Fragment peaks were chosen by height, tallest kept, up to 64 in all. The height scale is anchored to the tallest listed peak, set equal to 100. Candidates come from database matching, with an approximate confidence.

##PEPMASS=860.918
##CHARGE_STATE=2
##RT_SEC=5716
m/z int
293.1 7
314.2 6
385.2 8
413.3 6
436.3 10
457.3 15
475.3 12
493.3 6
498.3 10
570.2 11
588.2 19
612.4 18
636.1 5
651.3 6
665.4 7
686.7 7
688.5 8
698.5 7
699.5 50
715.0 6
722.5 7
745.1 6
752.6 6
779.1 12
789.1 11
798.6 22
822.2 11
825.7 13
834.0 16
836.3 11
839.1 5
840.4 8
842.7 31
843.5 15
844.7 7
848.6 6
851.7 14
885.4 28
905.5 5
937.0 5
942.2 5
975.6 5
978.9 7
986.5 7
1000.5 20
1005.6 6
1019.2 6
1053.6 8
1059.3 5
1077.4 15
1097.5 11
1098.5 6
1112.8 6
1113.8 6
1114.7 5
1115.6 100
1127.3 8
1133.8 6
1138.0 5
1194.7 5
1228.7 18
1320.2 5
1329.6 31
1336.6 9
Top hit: EYVTIDDSVSNLAER(+10.01)
Probability correct: 0.99
Not ruled out: n/a
Molecular formula: C66[13C]6H115N15[15N]4O29
Explained intensity: 52%
Cleavages seen: 12 of 14
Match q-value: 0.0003
Taxon: Staphylococcus aureus
Residues the ladder does not order: E1-Y2, E14-R15
Annotated peaks: 314.2 = y2+ +ER(+10.01) | 385.2 = y3+ +A | 498.3 = y4+ +L | 612.4 = y5+ +N | 699.5 = y6+ +S | 798.6 = y7+ +V | 885.4 = y8+ +S | 1000.5 = y9+ +D | 1115.6 = y10+ +D | 1228.7 = y11+ +I | 1329.6 = y12+ +T | 665.4 = y12++ | 715.0 = y13++ +V | 293.1 = b2+ +EY | 493.3 = b4+ +VT | 836.3 = b7+ +IDD | 1336.6 = b12+ | 1097.5 = y10-H2O+ | 475.3 = b4-H2O+ | 588.2 = b5-H2O+ | 905.5 = b8-H2O+

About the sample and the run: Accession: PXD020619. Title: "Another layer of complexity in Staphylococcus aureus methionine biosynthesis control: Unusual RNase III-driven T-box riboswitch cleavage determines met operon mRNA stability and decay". The sample was taken from Staphylococcus aureus subsp. aureus str. Newman. Enzyme: trypsin. Acquired with CID fragmentation. Fragment tolerance: 0.5 m/z.